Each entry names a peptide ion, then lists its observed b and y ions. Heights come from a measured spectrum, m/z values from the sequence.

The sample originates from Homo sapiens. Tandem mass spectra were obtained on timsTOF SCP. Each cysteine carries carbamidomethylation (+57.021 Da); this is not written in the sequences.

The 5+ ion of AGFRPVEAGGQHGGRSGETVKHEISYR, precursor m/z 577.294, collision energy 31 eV
(667.341 1.000) "y5"
(402.704 0.691) "y6++"
(661.323 0.570) "b14++"
(379.203 0.563) "b7++"
(538.298 0.509) "y4"
(757.399 0.503) "b7"
(414.722 0.497) "b8++"
(466.751 0.497) "y7++"
(314.682 0.418) "b6++"
(516.285 0.418) "y8++"
(265.148 0.388) "b5++"
(432.235 0.370) "b4"
(628.357 0.364) "b6"
(804.400 0.321) "y6"
(566.809 0.303) "y9++"
(975.980 0.291) "b20++"
(338.182 0.285) "y2"
(906.959 0.285) "y16++"
(425.214 0.279) "y3"
(942.479 0.242) "b10"
(529.288 0.236) "b5"
(828.436 0.212) "b8"
(885.458 0.188) "b9"
(932.495 0.182) "y7"
(276.134 0.133) "b3"
(631.330 0.079) "y10++"

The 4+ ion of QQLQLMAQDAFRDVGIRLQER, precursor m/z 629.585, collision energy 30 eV
(742.392 1.000) "b6"
(887.471 0.874) "y15++"
(485.793 0.832) "y8++"
(773.378 0.726) "b13++"
(715.864 0.663) "b12++"
(370.208 0.653) "b3"
(257.124 0.516) "b2"
(814.489 0.411) "y6"
(1009.534 0.411) "y17++"
(351.206 0.358) "y5++"
(545.304 0.232) "y4"
(813.429 0.232) "b7"

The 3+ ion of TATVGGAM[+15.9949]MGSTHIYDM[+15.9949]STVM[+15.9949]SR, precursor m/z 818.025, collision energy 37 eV
(561.234 1.000) "y9++"
(487.251 0.987) "b6"
(274.140 0.950) "b3"
(1121.460 0.625) "y9"
(808.856 0.612) "y14++"
(409.186 0.538) "y3"
(874.376 0.262) "y15++"
(1040.434 0.112) "y19++"

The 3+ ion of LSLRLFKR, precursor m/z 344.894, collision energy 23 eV
(563.366 1.000) "y4"
(360.237 0.695) "y5++"
(460.295 0.695) "y7++"
(416.779 0.680) "y6++"
(450.282 0.625) "y3"

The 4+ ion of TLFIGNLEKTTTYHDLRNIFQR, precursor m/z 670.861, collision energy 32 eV
(559.316 1.000) "b10++"
(660.364 0.742) "b12++"
(473.783 0.688) "y7++"
(832.929 0.688) "y13++"
(681.357 0.672) "y10++"
(599.826 0.602) "y9++"
(896.976 0.570) "y14++"
(731.881 0.555) "y11++"
(782.405 0.555) "y12++"
(961.498 0.438) "y15++"
(677.373 0.406) "y5"
(646.356 0.250) "b6"
(362.207 0.102) "b3"
(1103.572 0.070) "y18++"

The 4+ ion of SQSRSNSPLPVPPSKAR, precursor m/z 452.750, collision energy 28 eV
(655.389 1.000) "y6"
(558.336 0.890) "y5"
(328.198 0.733) "y6++"
(422.699 0.435) "b8++"
(747.338 0.435) "b7"
(374.173 0.403) "b7++"
(957.475 0.335) "b9"
(246.156 0.293) "y2"
(546.263 0.293) "b5"
(482.801 0.283) "y9++"
(279.672 0.225) "y5++"
(459.231 0.220) "b4"
(461.283 0.209) "y4"
(660.306 0.173) "b6"
(754.457 0.136) "y7"
(426.259 0.110) "y8++"
(374.251 0.105) "y3"
(851.510 0.105) "y8"

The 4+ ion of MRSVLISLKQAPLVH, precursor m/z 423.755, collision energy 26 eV
(587.333 1.000) "b5"
(496.798 0.977) "y9++"
(474.249 0.871) "b4"
(614.366 0.776) "b11++"
(792.473 0.741) "y7"
(375.181 0.729) "b3"
(700.417 0.729) "b6"
(368.229 0.718) "y3"
(465.282 0.718) "y4"
(536.319 0.694) "y5"
(900.534 0.588) "b8"
(787.449 0.494) "b7"
(288.149 0.412) "b2"
(255.145 0.282) "y2"
(664.378 0.153) "y6"

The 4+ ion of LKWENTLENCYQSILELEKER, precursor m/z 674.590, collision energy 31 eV
(622.846 1.000) "y10++"
(386.703 0.790) "b6++"
(515.301 0.594) "y8++"
(242.186 0.587) "b2"
(644.803 0.573) "b10++"
(558.817 0.560) "y9++"
(772.399 0.552) "b6"
(916.510 0.531) "y7"
(432.257 0.510) "y3"
(674.383 0.510) "y5"
(885.483 0.482) "b7"
(1029.594 0.476) "y8"
(443.245 0.392) "b7++"
(784.393 0.385) "y12++"
(1116.626 0.385) "y9"
(304.162 0.378) "y2"
(458.759 0.378) "y7++"
(704.378 0.378) "y11++"
(428.266 0.357) "b3"
(671.351 0.357) "b5"
(557.308 0.336) "b4"
(402.217 0.322) "y6++"
(790.364 0.315) "b12++"
(1014.525 0.294) "b8"
(507.766 0.287) "b8++"
(803.426 0.266) "y6"
(841.414 0.231) "y13++"
(905.936 0.217) "y14++"
(561.299 0.203) "y4"
(1128.568 0.070) "b9"

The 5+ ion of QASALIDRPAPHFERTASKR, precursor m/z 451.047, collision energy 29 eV
(614.831 1.000) "y10++"
(497.775 0.983) "y8++"
(566.305 0.793) "y9++"
(359.720 0.526) "y6++"
(424.241 0.526) "y7++"
(650.349 0.526) "y11++"
(698.876 0.509) "y12++"
(584.340 0.483) "b6"
(562.331 0.388) "y5"
(461.283 0.379) "y4"
(834.440 0.354) "y14++"
(699.367 0.267) "b7"
(390.246 0.172) "y3"
(512.283 0.172) "b10++"
(847.474 0.086) "y7"
(428.238 0.078) "b8++"